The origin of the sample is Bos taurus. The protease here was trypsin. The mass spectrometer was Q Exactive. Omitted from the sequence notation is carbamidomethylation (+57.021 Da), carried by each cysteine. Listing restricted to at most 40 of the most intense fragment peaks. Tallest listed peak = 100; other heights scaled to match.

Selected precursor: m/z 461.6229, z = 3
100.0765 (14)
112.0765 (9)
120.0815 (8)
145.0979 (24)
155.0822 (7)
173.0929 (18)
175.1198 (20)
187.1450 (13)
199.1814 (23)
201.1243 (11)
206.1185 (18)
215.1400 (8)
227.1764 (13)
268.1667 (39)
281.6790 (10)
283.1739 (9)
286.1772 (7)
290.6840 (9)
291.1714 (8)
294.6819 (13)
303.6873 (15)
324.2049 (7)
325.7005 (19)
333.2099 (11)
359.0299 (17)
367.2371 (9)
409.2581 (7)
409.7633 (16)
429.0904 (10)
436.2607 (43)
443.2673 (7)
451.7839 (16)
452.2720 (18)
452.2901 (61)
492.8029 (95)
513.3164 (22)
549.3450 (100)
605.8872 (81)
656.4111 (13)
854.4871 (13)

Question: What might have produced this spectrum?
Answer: ATLLITTRPGALR [99%]

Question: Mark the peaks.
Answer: 549.3450 y10 2+, 492.8029 y9 2+, 605.8872 y11 2+, 436.2607 y8 2+, 268.1667 b3-H2O, 145.0979 a2, 199.1814 int(LL-CO), 513.3164 y5, 175.1198 y1, 173.0929 b2, 227.1764 int(LL), 656.4111 y12 2+, 187.1450 int(TL-CO), 854.4871 y8-NH3, 215.1400 int(TL), 286.1772 b3, 155.0822 b2-H2O

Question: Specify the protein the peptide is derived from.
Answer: NACHT domain-containing protein (LOC100301263, G3N2C1), residues 196 to 208 (other genes whose proteins hold it: 1).

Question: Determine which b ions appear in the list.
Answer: b2 and b3.

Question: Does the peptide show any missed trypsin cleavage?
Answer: Missed sites: 0.